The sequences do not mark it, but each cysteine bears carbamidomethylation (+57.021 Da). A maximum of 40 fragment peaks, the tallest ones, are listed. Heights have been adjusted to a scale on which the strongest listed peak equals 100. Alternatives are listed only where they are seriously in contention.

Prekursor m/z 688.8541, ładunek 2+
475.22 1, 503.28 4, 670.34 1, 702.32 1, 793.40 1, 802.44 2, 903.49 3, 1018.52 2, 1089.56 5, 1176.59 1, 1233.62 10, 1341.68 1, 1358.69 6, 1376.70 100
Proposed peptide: K[+72.0211]SADTLWDIQK
Posterior probability: 40%
Not ruled out: anything else (confidence 60%)
Fragment ions:
475.22 1 <?>, 503.28 4 <y4>, 670.34 1 <b6-H2O>, 702.32 1 <?>, 793.40 1 <?>, 802.44 2 <y6>, 903.49 3 <y7>, 1018.52 2 <y8>, 1089.56 5 <y9>, 1176.59 1 <y10>, 1233.62 10 <?>, 1341.68 1 <?>, 1358.69 6 <?>, 1376.70 100 <precursor>

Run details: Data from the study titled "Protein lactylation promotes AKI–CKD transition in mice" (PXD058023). The sample was sourced from Mus musculus. Digestion protease: trypsin. Acquisition was done on timsTOF Pro. The software merged each recognised isotope cluster into one peak at charge 1.